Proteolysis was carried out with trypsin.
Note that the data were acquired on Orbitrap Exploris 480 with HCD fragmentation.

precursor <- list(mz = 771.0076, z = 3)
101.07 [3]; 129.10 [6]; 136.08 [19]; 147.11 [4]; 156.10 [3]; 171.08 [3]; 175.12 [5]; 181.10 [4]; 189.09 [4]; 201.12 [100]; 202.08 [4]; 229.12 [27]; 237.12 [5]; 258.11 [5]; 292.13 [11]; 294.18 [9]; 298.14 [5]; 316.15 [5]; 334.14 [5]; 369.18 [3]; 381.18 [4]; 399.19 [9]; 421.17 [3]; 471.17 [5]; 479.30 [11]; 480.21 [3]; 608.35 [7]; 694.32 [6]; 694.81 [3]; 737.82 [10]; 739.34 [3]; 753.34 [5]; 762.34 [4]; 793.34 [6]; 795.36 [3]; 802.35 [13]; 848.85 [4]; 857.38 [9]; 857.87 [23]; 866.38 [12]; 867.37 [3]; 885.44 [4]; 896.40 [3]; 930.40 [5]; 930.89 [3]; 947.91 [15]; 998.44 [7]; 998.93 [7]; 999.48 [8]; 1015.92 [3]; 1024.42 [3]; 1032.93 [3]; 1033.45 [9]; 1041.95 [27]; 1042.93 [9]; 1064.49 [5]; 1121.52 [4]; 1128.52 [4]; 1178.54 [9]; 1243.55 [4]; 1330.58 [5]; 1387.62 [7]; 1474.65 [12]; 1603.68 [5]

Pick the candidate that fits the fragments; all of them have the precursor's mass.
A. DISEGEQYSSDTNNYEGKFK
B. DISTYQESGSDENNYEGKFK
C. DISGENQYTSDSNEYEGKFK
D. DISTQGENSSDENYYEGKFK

Answer: B
Matched b and y ions by option: 10 for A, 21 for B, 8 for C and 9 for D.

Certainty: firm, 99%
Annotation: 147.11: y(1), 294.18: y(2), 479.30: y(4), 608.35: y(5), 885.44: y(7), 999.48: y(8), 1128.52: y(9), 1243.55: y(10), 1330.58: y(11), 1387.62: y(12), 694.32: y(12)++, 1474.65: y(13), 737.82: y(13)++, 1603.68: y(14), 802.35: y(14)++, 866.38: y(15)++, 947.91: y(16)++, 998.44: y(17)++, 1041.95: y(18)++, 229.12: b(2), 316.15: b(3), 129.10: y(1)-H2O, 793.34: y(14)-H2O++, 857.38: y(15)-H2O++, 857.87: y(15)-NH3++, 1032.93: y(18)-H2O++, 1033.45: y(18)-NH3++, 298.14: b(3)-H2O, 399.19: b(4)-H2O, 201.12: a(2), 171.08: internal-ST-H2O, 189.09: internal-ST, 258.11: internal-QE, 292.13: internal-YQ, 421.17: internal-YQE, 480.21: internal-STYQ, 101.07: imm Q, 136.08: imm Y